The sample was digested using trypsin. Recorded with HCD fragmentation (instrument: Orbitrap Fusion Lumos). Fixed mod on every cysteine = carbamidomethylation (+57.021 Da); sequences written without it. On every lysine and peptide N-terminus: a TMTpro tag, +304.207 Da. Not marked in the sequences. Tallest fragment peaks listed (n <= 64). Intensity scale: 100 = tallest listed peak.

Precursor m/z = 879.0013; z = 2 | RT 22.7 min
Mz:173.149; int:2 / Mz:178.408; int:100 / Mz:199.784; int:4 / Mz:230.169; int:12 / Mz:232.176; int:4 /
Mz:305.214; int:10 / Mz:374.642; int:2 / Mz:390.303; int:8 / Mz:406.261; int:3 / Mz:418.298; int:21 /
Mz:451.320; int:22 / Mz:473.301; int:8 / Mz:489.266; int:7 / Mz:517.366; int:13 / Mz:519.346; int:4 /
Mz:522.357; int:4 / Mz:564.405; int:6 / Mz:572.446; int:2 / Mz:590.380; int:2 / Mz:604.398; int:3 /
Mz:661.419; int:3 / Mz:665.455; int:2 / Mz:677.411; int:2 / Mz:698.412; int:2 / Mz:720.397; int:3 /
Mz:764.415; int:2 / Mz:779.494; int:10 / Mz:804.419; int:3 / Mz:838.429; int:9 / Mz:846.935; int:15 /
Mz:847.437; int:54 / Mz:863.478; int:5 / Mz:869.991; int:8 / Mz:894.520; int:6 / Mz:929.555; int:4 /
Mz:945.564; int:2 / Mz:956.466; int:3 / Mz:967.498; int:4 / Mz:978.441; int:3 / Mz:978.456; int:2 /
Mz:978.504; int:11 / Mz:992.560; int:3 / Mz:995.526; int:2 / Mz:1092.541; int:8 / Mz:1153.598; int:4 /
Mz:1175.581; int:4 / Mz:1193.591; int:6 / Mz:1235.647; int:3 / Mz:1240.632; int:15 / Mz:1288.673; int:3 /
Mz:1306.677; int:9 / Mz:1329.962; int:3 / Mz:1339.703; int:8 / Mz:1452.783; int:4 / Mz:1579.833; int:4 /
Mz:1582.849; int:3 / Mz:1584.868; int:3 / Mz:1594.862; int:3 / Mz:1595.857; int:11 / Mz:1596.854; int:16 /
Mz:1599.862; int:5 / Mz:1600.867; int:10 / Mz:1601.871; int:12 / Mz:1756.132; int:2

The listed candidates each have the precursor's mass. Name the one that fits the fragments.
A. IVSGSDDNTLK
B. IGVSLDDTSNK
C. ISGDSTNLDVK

Answer: A

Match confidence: 99%
Peaks accounted for: 451.320 y1 | 564.405 y2 | 665.455 y3 | 779.494 y4 | 894.520 y5 | 1153.598 y8 | 1240.632 y9 | 1339.703 y10 | 418.298 b1 | 517.366 b2 | 604.398 b3 | 661.419 b4 | 863.478 b6 | 978.504 b7 | 1092.541 b8 | 1193.591 b9 | 1306.677 b10 | 1175.581 b9-H2O | 1288.673 b10-H2O | 390.303 a1 | 869.991 p-H2O++ | 305.214 tag ion